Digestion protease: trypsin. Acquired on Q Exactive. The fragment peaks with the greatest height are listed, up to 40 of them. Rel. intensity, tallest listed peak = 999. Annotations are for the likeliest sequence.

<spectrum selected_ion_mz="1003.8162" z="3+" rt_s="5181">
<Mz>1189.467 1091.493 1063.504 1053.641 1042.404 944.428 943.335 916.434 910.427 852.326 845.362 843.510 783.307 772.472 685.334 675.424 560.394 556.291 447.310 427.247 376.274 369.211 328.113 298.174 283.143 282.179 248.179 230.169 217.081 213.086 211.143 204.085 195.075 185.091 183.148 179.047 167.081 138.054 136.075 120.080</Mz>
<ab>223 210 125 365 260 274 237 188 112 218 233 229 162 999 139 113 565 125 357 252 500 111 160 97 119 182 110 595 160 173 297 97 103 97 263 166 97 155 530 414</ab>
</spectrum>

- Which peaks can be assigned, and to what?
  immonium F 120.080 | immonium Y 136.075 | int SP-H2O 167.081 | int PL-CO 183.148 | int SP 185.091 | int PL 211.143 | int PD 213.086 | int TD 217.081 | cleaved tag 230.169 | int PLA 282.179 | int SPL 298.174 | int ASPL 369.211 | y1 376.274 | b3-H3PO4 427.247 | y2 447.310 | b4-H3PO4 556.291 | y3 560.394 | y4 675.424 | b5-H3PO4 685.334 | y5 772.472 | b5 783.307 | y6 843.510 | b6-H3PO4 845.362 | b6 943.335 | b7-H3PO4 944.428 | b7 1042.404 | y8 1053.641 | b8-H3PO4 1091.493 | b8 1189.467

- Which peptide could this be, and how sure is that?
  [TMT6plex]-AGS[Phospho]EEC[Carbamidomethyl]VFYTDETASPLAPDLAK[TMT6plex] - very high

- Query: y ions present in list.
  y1, y2, y3, y4, y5, y6 and y8.

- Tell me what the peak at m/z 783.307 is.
  m/z 783.307 is b5: the first 5 residues (AGSEE), charge 1+.

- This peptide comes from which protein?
  Protein MTSS 2 (MTSS2, Q765P7), residues 610 to 632.

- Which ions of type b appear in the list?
  b5, b6, b7 and b8.